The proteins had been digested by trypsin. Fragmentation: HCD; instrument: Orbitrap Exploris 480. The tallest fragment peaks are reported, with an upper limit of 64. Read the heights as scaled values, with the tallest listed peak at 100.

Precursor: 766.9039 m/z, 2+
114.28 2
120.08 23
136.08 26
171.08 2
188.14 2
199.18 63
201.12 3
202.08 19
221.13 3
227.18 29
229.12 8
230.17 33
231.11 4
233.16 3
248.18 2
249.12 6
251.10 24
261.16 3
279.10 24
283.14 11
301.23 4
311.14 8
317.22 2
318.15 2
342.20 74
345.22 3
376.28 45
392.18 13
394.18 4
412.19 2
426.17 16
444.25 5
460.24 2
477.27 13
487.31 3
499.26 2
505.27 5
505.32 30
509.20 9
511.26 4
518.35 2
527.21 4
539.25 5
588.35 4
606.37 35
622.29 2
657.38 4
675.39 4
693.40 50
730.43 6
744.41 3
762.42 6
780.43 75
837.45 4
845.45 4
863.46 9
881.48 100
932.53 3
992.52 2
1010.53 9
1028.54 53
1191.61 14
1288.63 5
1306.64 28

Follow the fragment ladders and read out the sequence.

Precursor: m/z 766.9039; charge: 2+; neutral mass: 1531.793 Da.

The y ladder begins at 19.018 (water plus a proton) and is read from the C-terminus:
y1 376.28: +357.26 = K(+229.16)
y2 505.32: +129.04 = E
y3 606.37: +101.05 = T
y4 693.40: +87.03 = S
y5 780.43: +87.03 = S
y6 881.48: +101.05 = T
y7 1028.54: +147.06 = F
y8 1191.61: +163.07 = Y
y9 1306.64: +115.03 = D
Going from the last y ion to the whole peptide (MH+): 226.16 = tentatively L/I + L/I

b ladder, starting at 1.007 for a proton, read from the N-terminus:
b2 227.18: +226.17 = tentatively L/I + L/I
b3 342.20: +115.02 = D
b4 505.27: +163.07 = Y

Sequence with mass gaps: [226.17 Da]DYFTSSTEK(tmt).

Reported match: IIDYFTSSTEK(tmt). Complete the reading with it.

- II: calculated 226.168, observed 226.17
The peptide's calculated mass is 1531.797 Da.

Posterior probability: 0.99
Assigned peaks: y1 = 376.28, y2 = 505.32, y3 = 606.37, y4 = 693.40, y5 = 780.43, y6 = 881.48, y7 = 1028.54, y8 = 1191.61, y9 = 1306.64, b2 = 227.18, b3 = 342.20, b4 = 505.27, y2-H2O = 487.31, y3-H2O = 588.35, y4-H2O = 675.39, y5-H2O = 762.42, y6-H2O = 863.46, y7-H2O = 1010.53, y9-H2O = 1288.63, a2 = 199.18, a4 = 477.27, ID-CO internal = 201.12, FT-CO internal = 221.13, ID internal = 229.12, FT-H2O internal = 231.11, FT internal = 249.12, DY-CO internal = 251.10, DY internal = 279.10, YF-CO internal = 283.14, YF internal = 311.14, IDY internal = 392.18, YFT-H2O internal = 394.18, YFT internal = 412.19, DYF internal = 426.17, DYFT internal = 527.21, IDYF internal = 539.25, imm(F) = 120.08, imm(Y) = 136.08, cleaved tag = 230.17